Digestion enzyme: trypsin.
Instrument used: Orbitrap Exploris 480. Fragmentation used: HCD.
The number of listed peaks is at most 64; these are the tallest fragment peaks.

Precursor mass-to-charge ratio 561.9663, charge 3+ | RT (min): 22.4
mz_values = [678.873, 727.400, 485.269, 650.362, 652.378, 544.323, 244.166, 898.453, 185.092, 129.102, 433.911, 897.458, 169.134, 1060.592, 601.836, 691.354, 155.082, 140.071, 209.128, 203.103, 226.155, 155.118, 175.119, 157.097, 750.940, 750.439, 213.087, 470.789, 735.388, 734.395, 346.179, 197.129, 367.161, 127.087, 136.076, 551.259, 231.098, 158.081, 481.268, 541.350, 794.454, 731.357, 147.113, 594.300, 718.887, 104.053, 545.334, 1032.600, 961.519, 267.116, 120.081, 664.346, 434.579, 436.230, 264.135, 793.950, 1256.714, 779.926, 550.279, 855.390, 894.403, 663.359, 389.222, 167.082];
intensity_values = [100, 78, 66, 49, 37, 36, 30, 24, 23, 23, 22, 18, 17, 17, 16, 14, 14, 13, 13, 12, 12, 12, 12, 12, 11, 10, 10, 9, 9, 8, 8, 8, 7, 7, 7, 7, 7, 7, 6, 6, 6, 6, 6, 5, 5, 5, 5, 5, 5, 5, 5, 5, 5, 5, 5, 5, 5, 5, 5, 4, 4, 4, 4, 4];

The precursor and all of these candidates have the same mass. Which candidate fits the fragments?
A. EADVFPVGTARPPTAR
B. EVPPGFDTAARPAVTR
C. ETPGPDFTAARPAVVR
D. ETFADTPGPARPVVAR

(C)
Matches among the b and y ions: 1 for A, 1 for B, 9 for C and 4 for D.

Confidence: almost certain
What each peak is: 120.08: imm(F); 175.12: y1; 203.10: a2; 213.09: b2-H2O; 231.10: b2; 367.16: b4-H2O; 470.79: y9²⁺; 485.27: y14³⁺; 541.35: y5; 544.32: y10²⁺; 601.84: y11²⁺; 650.36: y12²⁺; 678.87: y13²⁺; 718.89: y14-NH3²⁺; 727.40: y14²⁺